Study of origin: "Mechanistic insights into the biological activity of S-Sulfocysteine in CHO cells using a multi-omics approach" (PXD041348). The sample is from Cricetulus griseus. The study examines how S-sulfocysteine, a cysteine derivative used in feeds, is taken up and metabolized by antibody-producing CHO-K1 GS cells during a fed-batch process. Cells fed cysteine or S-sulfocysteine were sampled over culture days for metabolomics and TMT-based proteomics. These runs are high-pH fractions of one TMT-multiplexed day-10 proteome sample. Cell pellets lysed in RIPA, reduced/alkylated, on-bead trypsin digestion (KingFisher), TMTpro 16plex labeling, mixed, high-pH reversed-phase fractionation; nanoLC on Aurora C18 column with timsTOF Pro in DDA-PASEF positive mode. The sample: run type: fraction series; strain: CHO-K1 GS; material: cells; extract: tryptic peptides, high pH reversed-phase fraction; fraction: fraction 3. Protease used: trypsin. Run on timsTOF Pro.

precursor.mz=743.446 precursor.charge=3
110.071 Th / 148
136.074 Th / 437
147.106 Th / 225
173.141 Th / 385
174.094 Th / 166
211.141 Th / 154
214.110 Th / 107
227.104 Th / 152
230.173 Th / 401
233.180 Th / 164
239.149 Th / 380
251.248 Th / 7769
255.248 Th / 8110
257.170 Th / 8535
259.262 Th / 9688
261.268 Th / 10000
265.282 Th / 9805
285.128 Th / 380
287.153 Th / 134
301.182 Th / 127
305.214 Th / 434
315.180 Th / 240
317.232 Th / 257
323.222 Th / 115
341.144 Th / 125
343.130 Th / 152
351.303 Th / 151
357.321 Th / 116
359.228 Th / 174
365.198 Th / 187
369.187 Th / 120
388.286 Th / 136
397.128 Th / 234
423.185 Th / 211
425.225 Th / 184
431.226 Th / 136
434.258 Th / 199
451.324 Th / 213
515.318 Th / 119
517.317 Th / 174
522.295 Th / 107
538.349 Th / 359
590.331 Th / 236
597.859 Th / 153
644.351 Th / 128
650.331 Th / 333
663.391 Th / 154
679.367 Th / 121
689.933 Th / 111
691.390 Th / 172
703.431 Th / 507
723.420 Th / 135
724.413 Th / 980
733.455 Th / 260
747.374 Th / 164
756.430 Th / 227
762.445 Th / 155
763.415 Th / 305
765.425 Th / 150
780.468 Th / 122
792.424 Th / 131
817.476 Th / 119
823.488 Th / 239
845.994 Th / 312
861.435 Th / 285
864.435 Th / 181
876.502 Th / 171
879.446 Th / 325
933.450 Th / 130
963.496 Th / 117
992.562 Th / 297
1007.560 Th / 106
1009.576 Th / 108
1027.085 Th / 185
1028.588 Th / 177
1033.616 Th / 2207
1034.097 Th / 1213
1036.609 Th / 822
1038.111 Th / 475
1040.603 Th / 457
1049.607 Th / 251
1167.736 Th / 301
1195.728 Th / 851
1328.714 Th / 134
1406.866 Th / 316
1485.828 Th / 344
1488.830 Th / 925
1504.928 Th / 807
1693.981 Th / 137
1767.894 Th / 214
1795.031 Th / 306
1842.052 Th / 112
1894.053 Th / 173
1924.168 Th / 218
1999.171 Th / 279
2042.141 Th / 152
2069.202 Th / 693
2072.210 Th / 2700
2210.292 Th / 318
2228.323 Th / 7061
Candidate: (+304.21)-ESELK(+304.21)PLVGESK(+304.21), probability 0.90
PTMs: a TMTpro tag on the N-terminus, a TMTpro tag on K5 and a TMTpro tag on K12
Calculated monoisotopic mass: 2227.3245 Da
Observed mass: 2227.316 Da
Annotated peaks: 305.214 (tag ion) | 434.258 (b1) | 451.324 (y1) | 517.317 (y7^2+) | 538.349 (y2) | 650.331 (b3) | 703.431 (b7^2+) | 724.413 (y4) | 733.455 (y8^2+) | 763.415 (b4) | 823.488 (y5) | 845.994 (b10^2+) | 1033.616 (y7) | 1195.728 (b5) | 1504.928 (b8) | 2228.323 (precursor)